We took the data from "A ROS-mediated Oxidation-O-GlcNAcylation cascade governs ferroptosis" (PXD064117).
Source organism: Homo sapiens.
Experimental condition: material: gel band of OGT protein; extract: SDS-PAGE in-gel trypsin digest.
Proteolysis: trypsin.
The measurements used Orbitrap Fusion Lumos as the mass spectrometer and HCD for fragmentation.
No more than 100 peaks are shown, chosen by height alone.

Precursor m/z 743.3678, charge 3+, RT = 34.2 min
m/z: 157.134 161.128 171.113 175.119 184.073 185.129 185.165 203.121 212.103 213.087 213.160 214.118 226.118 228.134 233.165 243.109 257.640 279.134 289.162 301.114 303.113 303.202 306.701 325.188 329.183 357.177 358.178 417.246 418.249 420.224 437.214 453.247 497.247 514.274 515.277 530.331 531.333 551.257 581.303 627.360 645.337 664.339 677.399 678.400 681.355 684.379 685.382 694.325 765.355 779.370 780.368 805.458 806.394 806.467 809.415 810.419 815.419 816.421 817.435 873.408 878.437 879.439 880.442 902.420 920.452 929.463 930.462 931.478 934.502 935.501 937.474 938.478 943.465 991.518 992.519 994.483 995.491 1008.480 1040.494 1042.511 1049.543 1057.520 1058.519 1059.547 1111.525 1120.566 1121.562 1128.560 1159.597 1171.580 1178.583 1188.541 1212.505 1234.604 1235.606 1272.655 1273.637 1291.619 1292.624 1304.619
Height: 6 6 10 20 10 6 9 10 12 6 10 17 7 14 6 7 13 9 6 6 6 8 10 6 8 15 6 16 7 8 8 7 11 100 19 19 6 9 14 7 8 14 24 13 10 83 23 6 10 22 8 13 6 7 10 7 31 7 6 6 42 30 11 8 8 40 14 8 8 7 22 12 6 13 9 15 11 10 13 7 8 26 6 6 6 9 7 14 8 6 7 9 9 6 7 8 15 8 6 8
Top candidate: AVGEPNIQQYAQNMGLPQNR - 99%
Modifications: none
Elemental formula: C94H150N30O31S
Mass error: +0.5 ppm
Explained intensity: 51%
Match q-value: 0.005
Source protein: UDP-N-acetylglucosamine--peptide N-acetylglucosaminyltransferase 110 kDa subunit (OGT, O15294)
Taxon: Homo sapiens
Observed mass: 2227.082 Da
Peak annotations: 514.274 = y4 | 684.379 = y6 | 929.463 = y8 | 815.419 = y7 | 1057.520 = y9 | 685.382 = y6 13C | 937.474 = b9 | 175.119 = y1 | 515.277 = y4 13C | 357.177 = b4 | 228.134 = b3 | 1128.560 = y10 | 930.462 = y8 13C | 581.303 = PNIQQ internal | 257.640 = y4^2 | 1040.494 = y9-NH3 | 212.103 = PN internal | 938.478 = b9 13C | 497.247 = y4-NH3 | 171.113 = b2 | 809.415 = b8 | 681.355 = b7 | 1291.619 = y11 | 329.183 = a4 | 920.452 = b9-NH3 | 627.360 = y5 | 453.247 = PNIQ internal | 816.421 = y7 13C | 810.419 = b8 13C | 226.118 = PQ internal | 243.109 = QN internal | 1171.580 = b11 | 1058.519 = y9 13C | 289.162 = y2 | 1292.624 = y11 13C | 325.188 = PNI internal | 303.113 = NMG internal | 1111.525 = y10-NH3 | 358.178 = b4 13C